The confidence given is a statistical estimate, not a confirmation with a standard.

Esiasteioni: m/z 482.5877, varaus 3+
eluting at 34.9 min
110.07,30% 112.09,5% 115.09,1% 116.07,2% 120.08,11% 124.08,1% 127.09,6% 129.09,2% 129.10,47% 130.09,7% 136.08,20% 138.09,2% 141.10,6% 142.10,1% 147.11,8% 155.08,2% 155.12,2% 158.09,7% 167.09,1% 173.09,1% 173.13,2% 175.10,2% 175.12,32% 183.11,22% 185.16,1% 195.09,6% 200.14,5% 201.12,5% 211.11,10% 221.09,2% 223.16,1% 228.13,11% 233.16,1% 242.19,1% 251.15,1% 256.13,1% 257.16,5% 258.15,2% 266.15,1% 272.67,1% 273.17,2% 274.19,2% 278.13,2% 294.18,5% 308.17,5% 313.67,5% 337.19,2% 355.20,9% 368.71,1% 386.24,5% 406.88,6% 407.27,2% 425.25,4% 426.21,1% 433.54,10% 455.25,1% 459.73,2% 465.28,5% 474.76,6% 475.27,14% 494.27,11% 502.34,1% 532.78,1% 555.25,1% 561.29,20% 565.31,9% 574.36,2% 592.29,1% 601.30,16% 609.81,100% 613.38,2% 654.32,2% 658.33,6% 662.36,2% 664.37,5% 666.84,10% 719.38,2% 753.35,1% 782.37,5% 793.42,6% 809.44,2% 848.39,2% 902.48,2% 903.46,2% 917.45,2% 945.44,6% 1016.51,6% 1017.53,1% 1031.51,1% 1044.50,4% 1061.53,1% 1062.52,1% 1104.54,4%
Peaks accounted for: y11++ (609.81), y1 (175.12), y10++ (561.29), immonium Y (136.08), y11-NH3++ (601.30), y8++ (475.27), b2 (228.13), y4 (494.27), y12++ (666.84), b2-NH3 (211.11), y5 (565.31), y1-NH3 (158.09), int PG-CO (127.09), y7 (793.42), y12-NH3++ (658.33), y11+++ (406.88), y6 (664.37), a2 (200.14), b7 (782.37), y2-NH3 (257.16), immonium R-NH3 (112.09), y10-NH3 (1104.54), y2 (274.19), int PG (155.08), int GY (221.09), int PGDREV (654.32), y9++ (532.78)
First choice: INPGDREVAGYVR
Est. probability: 99%
Other possibilities: -
Monoisotopic mass: 1444.7423 Da; Explained intensity: 53%; Cleavages seen: 11 of 12; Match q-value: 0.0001; From protein: Carboxypeptidase (DPMN_057838, A0A9D4C0Z6); Location: 425-437; Order taken from the database: G10-Y11

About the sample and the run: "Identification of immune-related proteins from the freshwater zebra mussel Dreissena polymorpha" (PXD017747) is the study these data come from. Taxon: Dreissena polymorpha. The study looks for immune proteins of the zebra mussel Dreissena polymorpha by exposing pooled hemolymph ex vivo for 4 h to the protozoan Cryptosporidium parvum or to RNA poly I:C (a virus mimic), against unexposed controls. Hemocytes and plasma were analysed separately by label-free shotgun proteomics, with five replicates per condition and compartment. Proteins were digested with trypsin. Tandem mass spectra were obtained on Q Exactive HF.